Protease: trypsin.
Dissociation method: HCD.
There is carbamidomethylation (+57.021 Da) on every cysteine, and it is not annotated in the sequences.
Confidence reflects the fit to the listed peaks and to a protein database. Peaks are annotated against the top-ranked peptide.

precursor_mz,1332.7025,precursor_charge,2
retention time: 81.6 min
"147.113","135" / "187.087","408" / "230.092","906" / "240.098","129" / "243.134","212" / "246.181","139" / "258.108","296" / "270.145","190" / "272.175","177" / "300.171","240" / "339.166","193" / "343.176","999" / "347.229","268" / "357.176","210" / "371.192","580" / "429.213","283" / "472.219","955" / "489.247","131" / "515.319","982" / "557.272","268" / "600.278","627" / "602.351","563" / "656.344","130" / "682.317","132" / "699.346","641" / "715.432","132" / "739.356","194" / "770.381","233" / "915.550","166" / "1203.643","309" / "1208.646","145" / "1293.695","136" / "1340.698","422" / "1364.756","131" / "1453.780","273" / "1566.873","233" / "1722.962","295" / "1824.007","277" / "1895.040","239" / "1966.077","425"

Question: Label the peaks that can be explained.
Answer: 343.176 [b(2)] | 515.319 [y(5)] | 472.219 [b(3)] | 230.092 [b(1)] | 699.346 [b(5)] | 600.278 [b(4)] | 371.192 [int LEQ] | 602.351 [y(6)] | 1966.077 [y(19)] | 1340.698 [y(12)] | 1203.643 [y(11)] | 258.108 [int EQ] | 1722.962 [y(16)] | 1824.007 [y(17)] | 1453.780 [y(13)] | 347.229 [y(3)] | 1895.040 [y(18)] | 1566.873 [y(14)] | 770.381 [b(6)] | 243.134 [int LE] | 357.176 [int EQV] | 339.166 [int EQV-18] | 270.145 [int PAT] | 915.550 [y(9)] | 246.181 [y(2)] | 147.113 [y(1)] | 715.432 [y(7)] | 682.317 [b(5)-17] | 240.098 [int EQ-18]

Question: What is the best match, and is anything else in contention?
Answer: (carb)-WLEQVAATGVLLHCQSLLSPATVK 90%

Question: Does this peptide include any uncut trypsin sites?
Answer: No.

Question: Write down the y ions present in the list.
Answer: y1, y2, y3, y5, y6, y7, y9, y11, y12, y13, y14, y16, y17, y18 and y19.

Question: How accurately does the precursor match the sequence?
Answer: Against the calculated m/z of 1332.7125, the error is -7.5 ppm.

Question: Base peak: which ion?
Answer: m/z 343.176 represents b(2), namely the first 2 residues (WL), charge 1+.